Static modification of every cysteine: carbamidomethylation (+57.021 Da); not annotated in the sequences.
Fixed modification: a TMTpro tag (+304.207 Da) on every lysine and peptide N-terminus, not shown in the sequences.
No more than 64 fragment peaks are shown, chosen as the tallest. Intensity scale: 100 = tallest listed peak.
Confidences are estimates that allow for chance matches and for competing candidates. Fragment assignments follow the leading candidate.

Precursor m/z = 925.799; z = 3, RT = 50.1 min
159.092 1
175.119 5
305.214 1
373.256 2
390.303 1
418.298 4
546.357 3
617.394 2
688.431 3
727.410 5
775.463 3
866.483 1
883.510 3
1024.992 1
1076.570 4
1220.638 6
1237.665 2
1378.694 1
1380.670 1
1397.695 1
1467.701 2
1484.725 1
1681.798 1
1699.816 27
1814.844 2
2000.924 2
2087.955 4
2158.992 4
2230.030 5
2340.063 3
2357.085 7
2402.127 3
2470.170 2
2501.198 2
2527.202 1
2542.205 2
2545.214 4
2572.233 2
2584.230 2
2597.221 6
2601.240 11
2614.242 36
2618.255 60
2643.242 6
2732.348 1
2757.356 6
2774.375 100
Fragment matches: [(159.092, "imm(W)"), (175.119, "y1"), (305.214, "tag ion"), (373.256, "y3"), (390.303, "a1"), (418.298, "b1"), (546.357, "b2"), (617.394, "b3"), (688.431, "b4"), (727.410, "y7"), (775.463, "b5"), (866.483, "y8-NH3"), (883.510, "y8"), (1024.992, "b15++"), (1076.570, "b7"), (1220.638, "y11-NH3"), (1237.665, "y11"), (1378.694, "b10"), (1380.670, "y12-NH3"), (1397.695, "y12"), (1467.701, "y13-NH3"), (1484.725, "y13"), (1681.798, "y15-H2O"), (1699.816, "y15"), (1814.844, "y16"), (2000.924, "y17"), (2087.955, "y18"), (2158.992, "y19"), (2230.030, "y20"), (2340.063, "y21-H2O"), (2584.230, "b21-NH3")]
Top candidate: LQAASWDSQSCPQERPAGEVVR
Posterior probability: 99%
Other contenders: none
Mods: only the fixed ones
Elemental formula: C111[13C]7H188N34[15N]2O39S
Share of listed intensity explained: 29%
Bonds covered: 14 of 21
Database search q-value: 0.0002
Protein's organism: Rattus norvegicus
Order not fixed by the main ion series: S8-Q9, P12-E14, P16-E19

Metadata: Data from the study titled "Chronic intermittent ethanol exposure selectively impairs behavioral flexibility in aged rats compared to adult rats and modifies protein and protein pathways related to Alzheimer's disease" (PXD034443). Organism(s): Rattus norvegicus. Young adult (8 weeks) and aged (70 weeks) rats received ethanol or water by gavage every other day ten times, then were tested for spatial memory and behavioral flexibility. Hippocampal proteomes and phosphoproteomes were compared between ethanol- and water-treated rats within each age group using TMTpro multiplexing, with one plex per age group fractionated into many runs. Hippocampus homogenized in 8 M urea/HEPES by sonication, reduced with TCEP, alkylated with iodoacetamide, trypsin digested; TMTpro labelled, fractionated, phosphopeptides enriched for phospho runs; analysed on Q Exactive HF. The protease used was trypsin. Instrument = Q Exactive HF.